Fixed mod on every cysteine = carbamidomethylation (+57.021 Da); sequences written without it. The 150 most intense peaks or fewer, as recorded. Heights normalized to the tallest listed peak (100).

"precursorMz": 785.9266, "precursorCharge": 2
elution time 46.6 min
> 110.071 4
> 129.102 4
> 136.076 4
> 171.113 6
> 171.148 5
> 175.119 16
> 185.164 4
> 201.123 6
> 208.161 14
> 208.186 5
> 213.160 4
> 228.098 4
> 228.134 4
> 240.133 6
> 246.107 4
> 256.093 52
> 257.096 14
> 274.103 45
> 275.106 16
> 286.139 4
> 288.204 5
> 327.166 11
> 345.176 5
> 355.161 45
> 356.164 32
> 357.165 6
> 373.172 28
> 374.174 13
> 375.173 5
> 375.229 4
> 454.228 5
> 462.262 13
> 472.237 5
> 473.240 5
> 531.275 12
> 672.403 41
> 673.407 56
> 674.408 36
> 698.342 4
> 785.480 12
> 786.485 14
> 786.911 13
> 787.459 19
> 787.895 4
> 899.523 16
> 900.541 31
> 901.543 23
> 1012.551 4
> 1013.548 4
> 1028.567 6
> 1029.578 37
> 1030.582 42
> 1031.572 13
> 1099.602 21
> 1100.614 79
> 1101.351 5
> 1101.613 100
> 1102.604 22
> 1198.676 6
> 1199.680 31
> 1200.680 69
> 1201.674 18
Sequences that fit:
- DGTVVAENLPISSLR: 0.99
Monoisotopic mass: 1569.8362 Da | Backbone bonds with an ion: 10 of 14 | Protein: Translation initiation factor IF-2 (infB, A0A9R0P2B0) | Precursor neutral mass: 1569.839 Da | Stretches of unproven order: D1-T3, N8-L9, P10-I11
Fragment ions:
- y1, 175.119
- y2, 288.204
- y3, 375.229
- y4, 462.262
- y6, 672.403
- y8, 899.523
- y9, 1028.567
- y10, 1099.602
- y11, 1198.676
- b3, 274.103
- b4, 373.172
- b5, 472.237
- b3-H2O, 256.093
- b4-H2O, 355.161
- b5-H2O, 454.228
- a3, 246.107
- a4, 345.176
- b3-H2O isotope, 257.096
- b3 isotope, 275.106
- b4 isotope, 374.174
- b4 2nd isotope, 375.173

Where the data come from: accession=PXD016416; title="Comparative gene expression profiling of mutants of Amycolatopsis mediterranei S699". Sample source (organism): Amycolatopsis mediterranei S699. Experimental condition: material: cells. The protein sample was treated with trypsin for digestion. Recorded on Q Exactive.